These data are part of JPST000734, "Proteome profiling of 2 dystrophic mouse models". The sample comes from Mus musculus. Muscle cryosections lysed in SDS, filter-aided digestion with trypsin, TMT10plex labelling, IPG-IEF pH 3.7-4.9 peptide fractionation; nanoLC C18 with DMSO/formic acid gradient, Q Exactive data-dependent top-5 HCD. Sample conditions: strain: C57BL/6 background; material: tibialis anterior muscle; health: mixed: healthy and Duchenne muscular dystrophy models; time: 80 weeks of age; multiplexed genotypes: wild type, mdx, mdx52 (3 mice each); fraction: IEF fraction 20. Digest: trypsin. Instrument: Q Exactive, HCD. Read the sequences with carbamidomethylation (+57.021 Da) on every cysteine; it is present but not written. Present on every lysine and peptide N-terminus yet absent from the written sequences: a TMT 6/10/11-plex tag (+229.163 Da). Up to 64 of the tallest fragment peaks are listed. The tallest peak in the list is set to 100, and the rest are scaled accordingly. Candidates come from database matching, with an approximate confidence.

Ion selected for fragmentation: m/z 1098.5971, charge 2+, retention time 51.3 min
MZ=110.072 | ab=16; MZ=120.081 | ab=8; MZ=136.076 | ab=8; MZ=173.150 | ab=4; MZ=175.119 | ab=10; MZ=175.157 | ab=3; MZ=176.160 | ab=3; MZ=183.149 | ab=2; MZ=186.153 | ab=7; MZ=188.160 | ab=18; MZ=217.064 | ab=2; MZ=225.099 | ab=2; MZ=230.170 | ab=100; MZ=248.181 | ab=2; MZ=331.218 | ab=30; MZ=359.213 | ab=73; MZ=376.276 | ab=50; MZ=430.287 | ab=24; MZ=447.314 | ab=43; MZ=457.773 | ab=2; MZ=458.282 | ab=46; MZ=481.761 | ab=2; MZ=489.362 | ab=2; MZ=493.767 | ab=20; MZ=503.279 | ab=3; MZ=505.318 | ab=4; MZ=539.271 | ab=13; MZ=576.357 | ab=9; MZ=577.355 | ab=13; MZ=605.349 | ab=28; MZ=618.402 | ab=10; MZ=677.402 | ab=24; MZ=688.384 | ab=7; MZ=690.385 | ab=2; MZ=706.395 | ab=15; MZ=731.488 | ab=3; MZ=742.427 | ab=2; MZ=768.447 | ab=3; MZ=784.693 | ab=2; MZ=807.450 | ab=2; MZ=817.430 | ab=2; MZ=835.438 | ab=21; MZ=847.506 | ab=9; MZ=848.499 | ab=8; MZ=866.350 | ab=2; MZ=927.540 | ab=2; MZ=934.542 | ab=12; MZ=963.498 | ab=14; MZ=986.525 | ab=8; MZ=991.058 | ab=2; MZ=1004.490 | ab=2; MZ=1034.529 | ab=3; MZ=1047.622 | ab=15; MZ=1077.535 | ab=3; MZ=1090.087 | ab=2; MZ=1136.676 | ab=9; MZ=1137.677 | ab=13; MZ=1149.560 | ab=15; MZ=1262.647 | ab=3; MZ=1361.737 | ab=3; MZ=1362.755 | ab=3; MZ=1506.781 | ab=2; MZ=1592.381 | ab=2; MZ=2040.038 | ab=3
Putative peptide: EVFTEQADLSGITEAK (high)
Modified residues: only the fixed ones
Chemical formula: C91[13C]8H160N20[15N]2O33
Calculated mass: 2195.1727 Da
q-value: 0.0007
Residues whose order the peaks leave open: G11-I12
Peak annotations:
mz,ion
120.081,immonium F
230.170,cleaved tag
331.218,a1
359.213,b1
376.276,y1
430.287,a2
447.314,y2
458.282,b2
576.357,y3
577.355,a3
605.349,b3
677.402,y4
688.384,b4-18
706.395,b4
817.430,b5-18
835.438,b5
847.506,y6
934.542,y7
963.498,b6
1034.529,b7
1047.622,y8
1090.087,prec-17^2+
1149.560,b8
1262.647,b9
1361.737,y11